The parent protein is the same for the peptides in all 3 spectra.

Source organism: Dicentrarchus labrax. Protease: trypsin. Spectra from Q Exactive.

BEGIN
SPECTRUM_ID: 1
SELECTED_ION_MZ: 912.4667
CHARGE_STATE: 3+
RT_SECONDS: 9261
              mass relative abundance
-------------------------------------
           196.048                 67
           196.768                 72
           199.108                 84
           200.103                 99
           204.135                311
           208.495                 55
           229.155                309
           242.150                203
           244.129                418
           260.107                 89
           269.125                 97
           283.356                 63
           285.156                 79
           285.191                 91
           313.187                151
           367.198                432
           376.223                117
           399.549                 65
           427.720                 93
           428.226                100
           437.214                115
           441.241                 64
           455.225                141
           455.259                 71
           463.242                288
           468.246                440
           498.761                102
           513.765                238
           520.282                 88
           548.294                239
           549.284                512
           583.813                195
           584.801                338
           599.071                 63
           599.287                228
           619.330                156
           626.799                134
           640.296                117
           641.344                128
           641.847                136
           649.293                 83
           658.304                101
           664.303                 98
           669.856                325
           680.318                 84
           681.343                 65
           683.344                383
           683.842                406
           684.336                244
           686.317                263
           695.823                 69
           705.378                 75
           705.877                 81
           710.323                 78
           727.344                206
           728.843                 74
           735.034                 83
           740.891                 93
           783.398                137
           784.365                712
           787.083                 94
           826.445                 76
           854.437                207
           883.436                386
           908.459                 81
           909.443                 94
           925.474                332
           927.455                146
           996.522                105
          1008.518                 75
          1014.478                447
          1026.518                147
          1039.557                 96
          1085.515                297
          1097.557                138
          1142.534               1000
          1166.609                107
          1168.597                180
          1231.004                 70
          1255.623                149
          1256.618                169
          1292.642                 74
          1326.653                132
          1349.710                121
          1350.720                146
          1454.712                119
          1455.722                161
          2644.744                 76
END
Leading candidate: TAAPGGGSVSAAVAALGAALGAMVGQMTYGK (99%)
Assignments: int. GAA (200.103), y2 (204.135), int. AAV (242.150), b3 (244.129), int. QM (260.107), int. PGGG (269.125), int. VGQ (285.156), int. AAVA (313.187), y3 (367.198), b6-H2O (437.214), b6 (455.225), y4 (468.246), y6-NH3 (710.323), y6 (727.344), y7 (784.365), y8 (883.436), b12-H2O (909.443), b12 (927.455), b13-H2O (1008.518), y9 (1014.478), b13 (1026.518), y10 (1085.515), b14 (1097.557), y11 (1142.534), b15 (1168.597), y12 (1255.623), y12 isotope (1256.618), y13 (1326.653), y15 (1454.712), y15 isotope (1455.722)

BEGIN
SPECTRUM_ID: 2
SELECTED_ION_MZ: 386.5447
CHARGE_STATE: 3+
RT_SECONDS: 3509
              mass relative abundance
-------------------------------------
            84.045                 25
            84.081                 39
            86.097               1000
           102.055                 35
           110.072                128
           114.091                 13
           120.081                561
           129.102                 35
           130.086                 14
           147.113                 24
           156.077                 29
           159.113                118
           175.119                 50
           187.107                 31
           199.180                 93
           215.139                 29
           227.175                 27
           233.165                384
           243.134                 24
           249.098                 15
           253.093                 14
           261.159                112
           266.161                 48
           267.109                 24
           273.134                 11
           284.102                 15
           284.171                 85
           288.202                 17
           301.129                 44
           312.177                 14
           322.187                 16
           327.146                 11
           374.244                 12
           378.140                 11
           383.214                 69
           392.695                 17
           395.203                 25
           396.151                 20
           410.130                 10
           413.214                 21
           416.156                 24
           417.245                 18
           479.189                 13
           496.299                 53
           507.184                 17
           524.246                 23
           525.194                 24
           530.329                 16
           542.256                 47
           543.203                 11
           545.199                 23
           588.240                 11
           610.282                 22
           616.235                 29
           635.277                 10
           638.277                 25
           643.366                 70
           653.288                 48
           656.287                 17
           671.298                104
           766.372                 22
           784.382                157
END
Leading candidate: LFILEEEHK (99%)
Assignments: immonium E-H2O (84.045), immonium K-NH3 (84.081), immonium L/I (86.097), immonium E (102.055), immonium H (110.072), immonium F (120.081), y1-H2O (129.102), y1-NH3 (130.086), y1 (147.113), int. IL-CO (199.180), int. LE-CO (215.139), int. IL (227.175), a2 (233.165), int. LE (243.134), int. EH-H2O (249.098), b2 (261.159), y2-H2O (266.161), int. EH (267.109), y2 (284.171), y5-H2O++ (327.146), b3 (374.244), int. EEH-H2O (378.140), y6++ (392.695), y3-H2O (395.203), int. EEH (396.151), y3 (413.214), y4-H2O (524.246), int. EEEH (525.194), y4 (542.256), y5-H2O (653.288), y5 (671.298), y6-H2O (766.372), y6 (784.382)

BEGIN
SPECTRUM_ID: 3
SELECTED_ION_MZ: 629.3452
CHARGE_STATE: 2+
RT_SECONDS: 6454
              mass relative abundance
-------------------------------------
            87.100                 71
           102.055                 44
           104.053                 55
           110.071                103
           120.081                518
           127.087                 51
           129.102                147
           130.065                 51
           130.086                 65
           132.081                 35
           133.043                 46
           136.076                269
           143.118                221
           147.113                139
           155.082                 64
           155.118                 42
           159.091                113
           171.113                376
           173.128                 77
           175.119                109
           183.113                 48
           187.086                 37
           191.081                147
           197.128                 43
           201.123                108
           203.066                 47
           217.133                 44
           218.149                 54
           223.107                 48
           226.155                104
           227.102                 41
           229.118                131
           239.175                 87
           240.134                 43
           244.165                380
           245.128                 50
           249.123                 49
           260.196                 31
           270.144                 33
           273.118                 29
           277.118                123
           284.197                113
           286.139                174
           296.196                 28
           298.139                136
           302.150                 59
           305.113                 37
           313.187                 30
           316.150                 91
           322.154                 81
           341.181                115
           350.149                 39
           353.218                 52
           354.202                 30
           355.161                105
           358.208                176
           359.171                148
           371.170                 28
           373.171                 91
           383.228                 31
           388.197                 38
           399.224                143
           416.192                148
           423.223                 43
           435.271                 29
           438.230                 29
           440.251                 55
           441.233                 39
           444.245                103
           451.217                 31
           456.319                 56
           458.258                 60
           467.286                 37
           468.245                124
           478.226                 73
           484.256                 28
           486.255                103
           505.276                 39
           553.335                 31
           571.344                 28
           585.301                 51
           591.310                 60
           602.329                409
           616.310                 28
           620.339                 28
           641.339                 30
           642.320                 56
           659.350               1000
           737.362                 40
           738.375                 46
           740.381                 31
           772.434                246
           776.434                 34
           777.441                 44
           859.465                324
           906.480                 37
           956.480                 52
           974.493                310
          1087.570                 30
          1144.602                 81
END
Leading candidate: LGLDSLGPFNPK (99%)
Assignments: immonium F (120.081), int. GP-CO (127.087), y1-H2O (129.102), y1-NH3 (130.086), a2 (143.118), y1 (147.113), int. GP (155.082), b2 (171.113), int. SL-CO (173.128), int. SL-H2O (183.113), int. SL (201.123), int. DS (203.066), int. PF-CO (217.133), y2-H2O (226.155), int. LD (229.118), y2 (244.165), int. PF (245.128), b3 (284.197), int. GLD (286.139), int. LDS-H2O (298.139), int. GPF (302.150), int. LDS (316.150), y3-NH3 (341.181), y3 (358.208), int. PFN (359.171), int. GLDS (373.171), b4 (399.224), int. GPFN (416.192), a5 (458.258), b5-H2O (468.245), b5 (486.255), y4 (505.276), y5-NH3 (585.301), y5 (602.329), prec-H2O++ (620.339), y6-NH3 (642.320), y6 (659.350), y7 (772.434), y8 (859.465), y9-H2O (956.480), y9 (974.493), y10 (1087.570), y11 (1144.602)

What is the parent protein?
Formimidoyltransferase-cyclodeaminase (ftcd, A0A8C4H032).

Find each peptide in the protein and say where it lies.
LFILEEEHK (297-305), LGLDSLGPFNPK (313-324), TAAPGGGSVSAAVAALGAALGAMVGQMTYGK (356-386).

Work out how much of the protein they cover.
They cover 52 of 545 residues (10%).